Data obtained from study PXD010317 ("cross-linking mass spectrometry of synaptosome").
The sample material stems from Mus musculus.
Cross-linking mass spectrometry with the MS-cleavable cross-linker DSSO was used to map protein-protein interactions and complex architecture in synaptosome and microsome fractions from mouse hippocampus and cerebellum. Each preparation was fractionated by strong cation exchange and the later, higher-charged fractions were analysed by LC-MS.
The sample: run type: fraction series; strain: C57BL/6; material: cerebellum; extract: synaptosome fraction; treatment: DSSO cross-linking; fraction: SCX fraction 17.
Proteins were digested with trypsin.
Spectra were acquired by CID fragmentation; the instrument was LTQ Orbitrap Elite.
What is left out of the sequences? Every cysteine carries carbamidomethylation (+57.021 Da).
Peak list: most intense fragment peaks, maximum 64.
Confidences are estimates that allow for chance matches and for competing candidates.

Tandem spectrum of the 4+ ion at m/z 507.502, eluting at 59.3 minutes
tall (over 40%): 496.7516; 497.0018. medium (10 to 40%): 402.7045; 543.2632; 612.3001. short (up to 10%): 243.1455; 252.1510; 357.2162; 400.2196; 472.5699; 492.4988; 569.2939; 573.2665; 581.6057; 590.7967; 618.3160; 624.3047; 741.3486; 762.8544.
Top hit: [Carbamyl]-IKDPDAAKPEDWDERAK 65%; alternatively IKDPDAAK[Carbamyl]PEDWDERAK 5%
The peaks do not settle the modification site.
Ion assignments (first sequence): y4-H2O²⁺ (243.15); y4²⁺ (252.15); b3 (400.22); y6²⁺ (402.70); y12³⁺ (472.57); y14³⁺ (543.26); y9²⁺ (573.27); y15³⁺ (581.61); b5 (612.30); y5 (618.32); y16³⁺ (624.30); b13²⁺ (762.85)